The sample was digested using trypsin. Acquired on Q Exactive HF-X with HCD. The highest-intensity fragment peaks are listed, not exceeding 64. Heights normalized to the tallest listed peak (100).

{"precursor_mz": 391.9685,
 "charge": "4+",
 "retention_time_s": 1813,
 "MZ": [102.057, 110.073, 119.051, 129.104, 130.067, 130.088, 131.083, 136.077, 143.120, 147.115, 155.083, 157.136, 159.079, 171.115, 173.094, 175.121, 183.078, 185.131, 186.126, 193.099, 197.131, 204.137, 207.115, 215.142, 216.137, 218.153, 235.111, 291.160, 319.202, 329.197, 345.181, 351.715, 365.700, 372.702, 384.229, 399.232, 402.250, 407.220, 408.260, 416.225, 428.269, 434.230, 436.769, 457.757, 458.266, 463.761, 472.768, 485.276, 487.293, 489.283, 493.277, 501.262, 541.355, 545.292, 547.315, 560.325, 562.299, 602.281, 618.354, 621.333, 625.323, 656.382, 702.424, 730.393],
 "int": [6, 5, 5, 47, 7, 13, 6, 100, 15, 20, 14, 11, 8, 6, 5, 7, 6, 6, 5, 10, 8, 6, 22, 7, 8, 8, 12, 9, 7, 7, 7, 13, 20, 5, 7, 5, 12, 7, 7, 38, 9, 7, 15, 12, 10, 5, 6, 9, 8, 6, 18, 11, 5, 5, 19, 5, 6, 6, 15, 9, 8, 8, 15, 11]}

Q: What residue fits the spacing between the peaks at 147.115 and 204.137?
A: The residue matching the gap of 57.022 is glycine (G), residue mass 57.021.

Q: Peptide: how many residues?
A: 14 residues.

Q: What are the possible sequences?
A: SKEIYLTGDRPTGK [99%]

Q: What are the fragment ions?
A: 136.077 imm Y, 129.104 y1-H2O, 416.225 y8++, 147.115 y1, 365.700 y7++, 493.277 y13+++, 130.088 y1-NH3, 730.393 y7, 458.266 b4, 621.333 b5, 216.137 b2, 384.229 y4-H2O, 345.181 b3, 407.220 y8-H2O++, 102.057 imm E, 472.768 y9++, 204.137 y2, 173.094 b3++, 545.292 y10-H2O++, 186.126 y2-H2O, 463.761 y9-H2O++
Likely interfering peptide: YAIDATK (2+), giving 235.111 b2, 319.202 y3, 434.230 y4, 547.315 y5, 618.354 y6